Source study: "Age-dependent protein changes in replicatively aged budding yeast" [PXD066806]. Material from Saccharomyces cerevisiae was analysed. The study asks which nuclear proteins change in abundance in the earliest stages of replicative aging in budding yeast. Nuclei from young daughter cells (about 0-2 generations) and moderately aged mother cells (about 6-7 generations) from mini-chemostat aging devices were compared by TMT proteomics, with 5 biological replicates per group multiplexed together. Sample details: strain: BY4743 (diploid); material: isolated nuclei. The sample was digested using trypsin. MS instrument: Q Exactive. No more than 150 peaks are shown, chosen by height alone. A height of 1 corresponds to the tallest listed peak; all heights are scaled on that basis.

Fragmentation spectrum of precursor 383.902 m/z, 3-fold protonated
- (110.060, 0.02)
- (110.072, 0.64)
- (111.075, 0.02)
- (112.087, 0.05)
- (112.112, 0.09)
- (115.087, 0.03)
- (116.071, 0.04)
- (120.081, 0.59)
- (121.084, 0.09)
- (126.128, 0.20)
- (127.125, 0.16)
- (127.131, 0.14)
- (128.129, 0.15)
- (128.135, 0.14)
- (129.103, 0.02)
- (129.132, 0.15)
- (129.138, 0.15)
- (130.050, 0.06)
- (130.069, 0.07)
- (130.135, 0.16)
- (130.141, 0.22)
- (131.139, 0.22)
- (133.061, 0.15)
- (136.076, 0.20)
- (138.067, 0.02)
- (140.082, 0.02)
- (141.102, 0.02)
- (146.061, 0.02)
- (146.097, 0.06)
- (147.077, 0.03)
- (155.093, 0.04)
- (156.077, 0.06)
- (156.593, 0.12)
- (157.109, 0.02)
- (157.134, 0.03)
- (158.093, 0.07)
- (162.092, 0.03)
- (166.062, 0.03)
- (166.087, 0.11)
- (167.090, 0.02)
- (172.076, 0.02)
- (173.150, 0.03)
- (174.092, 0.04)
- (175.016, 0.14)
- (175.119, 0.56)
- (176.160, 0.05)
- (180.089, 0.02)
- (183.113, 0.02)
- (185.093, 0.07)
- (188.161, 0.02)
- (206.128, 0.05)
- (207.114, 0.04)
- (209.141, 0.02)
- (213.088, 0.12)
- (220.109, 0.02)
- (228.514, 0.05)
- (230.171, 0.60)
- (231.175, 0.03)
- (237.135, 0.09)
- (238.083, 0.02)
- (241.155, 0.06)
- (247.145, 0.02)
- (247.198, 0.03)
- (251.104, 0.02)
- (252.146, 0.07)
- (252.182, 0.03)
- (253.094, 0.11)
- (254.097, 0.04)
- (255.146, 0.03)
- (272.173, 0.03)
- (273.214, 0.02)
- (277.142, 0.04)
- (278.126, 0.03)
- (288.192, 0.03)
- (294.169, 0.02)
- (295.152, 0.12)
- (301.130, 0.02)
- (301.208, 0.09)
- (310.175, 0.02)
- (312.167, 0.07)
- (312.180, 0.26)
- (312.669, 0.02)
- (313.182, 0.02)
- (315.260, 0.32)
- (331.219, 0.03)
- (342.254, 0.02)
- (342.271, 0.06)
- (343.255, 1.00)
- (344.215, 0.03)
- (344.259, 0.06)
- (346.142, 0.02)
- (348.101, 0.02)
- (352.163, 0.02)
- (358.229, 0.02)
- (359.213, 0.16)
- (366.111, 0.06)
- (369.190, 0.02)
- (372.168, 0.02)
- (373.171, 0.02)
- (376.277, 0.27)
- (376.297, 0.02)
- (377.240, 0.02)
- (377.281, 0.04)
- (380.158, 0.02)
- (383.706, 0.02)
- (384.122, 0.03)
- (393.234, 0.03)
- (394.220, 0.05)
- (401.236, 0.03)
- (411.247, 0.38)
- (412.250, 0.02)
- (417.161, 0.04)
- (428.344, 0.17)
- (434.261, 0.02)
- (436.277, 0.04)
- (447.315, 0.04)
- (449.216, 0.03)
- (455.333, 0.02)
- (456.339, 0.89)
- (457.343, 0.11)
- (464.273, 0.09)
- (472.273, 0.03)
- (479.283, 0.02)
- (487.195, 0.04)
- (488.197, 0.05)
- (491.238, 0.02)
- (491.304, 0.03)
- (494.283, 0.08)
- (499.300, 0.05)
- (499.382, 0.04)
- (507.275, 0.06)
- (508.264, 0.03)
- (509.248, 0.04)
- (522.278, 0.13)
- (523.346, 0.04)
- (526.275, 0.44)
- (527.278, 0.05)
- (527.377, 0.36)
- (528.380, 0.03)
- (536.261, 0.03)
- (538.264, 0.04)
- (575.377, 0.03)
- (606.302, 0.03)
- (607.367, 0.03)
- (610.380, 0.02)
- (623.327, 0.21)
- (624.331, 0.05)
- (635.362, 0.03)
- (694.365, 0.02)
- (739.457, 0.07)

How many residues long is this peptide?
8 residues long.

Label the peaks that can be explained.
175.12,y1
312.18,y2
156.59,y2++
411.25,y3
206.13,y3++
526.28,y4
623.33,y5
312.17,y5++
694.37,y6
343.26,b1
456.34,b2
527.38,b3
739.46,b5
157.11,y1-H2O
158.09,y1-NH3
294.17,y2-H2O
295.15,y2-NH3
393.23,y3-H2O
394.22,y3-NH3
508.26,y4-H2O
509.25,y4-NH3
606.30,y5-NH3
315.26,a1
428.34,a2
499.38,a3
185.09,internal PD-CO
209.14,internal VH-CO
213.09,internal PD
237.14,internal VH
352.16,internal DVH
449.22,internal PDVH
110.07,H immonium
112.09,R-NH3 immonium
230.17,whole tag
126.13,reporter
127.13,reporter
127.13,reporter
128.13,reporter
128.14,reporter
129.13,reporter
129.14,reporter
130.14,reporter
130.14,reporter
131.14,reporter
111.08,H immonium iso1
231.18,whole tag iso1
312.67,y5++ iso1
313.18,y2 iso1
344.26,b1 iso1
412.25,y3 iso1
457.34,b2 iso1
527.28,y4 iso1
528.38,b3 iso1
624.33,y5 iso1

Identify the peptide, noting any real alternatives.
(+229.16)-LLAPDVHR
Confidence: 0.99

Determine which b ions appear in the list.
b1, b2, b3 and b5.

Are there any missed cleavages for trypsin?
Count: 0.

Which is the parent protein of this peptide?
Ribose-phosphate pyrophosphokinase 3 (PRS3, P38689), residues 8 to 15.